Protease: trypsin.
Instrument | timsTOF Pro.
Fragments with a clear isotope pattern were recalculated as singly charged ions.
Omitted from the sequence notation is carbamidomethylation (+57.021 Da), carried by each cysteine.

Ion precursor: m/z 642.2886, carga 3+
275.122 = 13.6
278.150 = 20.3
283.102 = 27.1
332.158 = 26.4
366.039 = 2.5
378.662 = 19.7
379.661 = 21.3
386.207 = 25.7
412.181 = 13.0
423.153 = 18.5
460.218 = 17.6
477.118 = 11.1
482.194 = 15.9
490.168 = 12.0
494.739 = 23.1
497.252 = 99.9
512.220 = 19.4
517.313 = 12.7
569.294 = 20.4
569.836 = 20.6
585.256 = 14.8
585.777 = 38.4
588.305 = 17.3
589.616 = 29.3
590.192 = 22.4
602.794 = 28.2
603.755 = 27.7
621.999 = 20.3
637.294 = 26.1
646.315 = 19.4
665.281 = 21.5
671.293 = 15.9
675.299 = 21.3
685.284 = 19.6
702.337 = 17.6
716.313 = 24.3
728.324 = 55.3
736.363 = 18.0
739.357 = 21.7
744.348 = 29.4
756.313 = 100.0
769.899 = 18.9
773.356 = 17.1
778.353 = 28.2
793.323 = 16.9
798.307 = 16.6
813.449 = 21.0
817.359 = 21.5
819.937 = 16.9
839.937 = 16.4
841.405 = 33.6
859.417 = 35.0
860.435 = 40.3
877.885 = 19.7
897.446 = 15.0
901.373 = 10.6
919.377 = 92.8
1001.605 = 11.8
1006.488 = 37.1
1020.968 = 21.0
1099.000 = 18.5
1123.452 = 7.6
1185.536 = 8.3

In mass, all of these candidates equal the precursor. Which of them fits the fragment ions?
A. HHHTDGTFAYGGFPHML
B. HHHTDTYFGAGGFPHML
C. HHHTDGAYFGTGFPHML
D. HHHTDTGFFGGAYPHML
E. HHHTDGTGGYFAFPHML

Candidate C. Tally of matched b and y ions: 4 for A, 3 for B, 10 for C, 3 for D and 4 for E.

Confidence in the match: almost certain
Identified fragments: b7 = 756.31, y4 = 497.25, b8 = 919.38, a7 = 728.32, y9 = 1006.49, y8 = 859.42, y8-H2O = 841.41, b11-H2O^2 = 603.76, y9-H2O^2 = 494.74, b7^2 = 378.66, b6 = 685.28, b2 = 275.12, b3 = 412.18, b8-H2O = 901.37, b10 = 1123.45